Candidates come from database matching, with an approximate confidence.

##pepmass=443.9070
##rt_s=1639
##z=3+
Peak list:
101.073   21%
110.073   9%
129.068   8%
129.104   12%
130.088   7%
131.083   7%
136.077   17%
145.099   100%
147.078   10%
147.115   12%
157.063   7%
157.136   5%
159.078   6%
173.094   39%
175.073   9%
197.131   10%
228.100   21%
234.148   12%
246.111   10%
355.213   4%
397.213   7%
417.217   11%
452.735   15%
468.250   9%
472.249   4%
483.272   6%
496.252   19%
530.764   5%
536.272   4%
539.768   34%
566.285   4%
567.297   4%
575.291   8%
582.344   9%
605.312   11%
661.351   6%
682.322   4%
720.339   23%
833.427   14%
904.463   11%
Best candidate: QLQQSYVQAHK (0.90)
Modified residues: none; Molecular formula: C58H92N18O18; Explained intensity: 20%; Bond coverage: 4 of 10; Residues whose order the peaks leave open: Q1-Y6, A9-H10
What each peak is:
ion	m/z
a1	101.073
Y immonium	136.077
y1-H2O	129.104
y1	147.115
H immonium	110.073
y5	582.344
y1-NH3	130.088
y4	483.272
b5-H2O	567.297
y9-NH3++	536.272
y3	355.213

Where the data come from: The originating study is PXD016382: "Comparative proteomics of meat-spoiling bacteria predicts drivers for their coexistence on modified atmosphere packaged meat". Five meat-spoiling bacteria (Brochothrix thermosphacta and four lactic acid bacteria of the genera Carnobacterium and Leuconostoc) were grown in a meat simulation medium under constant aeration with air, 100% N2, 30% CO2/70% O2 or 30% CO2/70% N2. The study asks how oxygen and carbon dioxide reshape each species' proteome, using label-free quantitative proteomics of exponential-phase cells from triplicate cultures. Recorded for this sample: material: bacterial cells; medium: meat simulation medium; time: exponential growth phase. Proteins were digested with trypsin. Data were collected with HCD fragmentation on Q Exactive HF-X.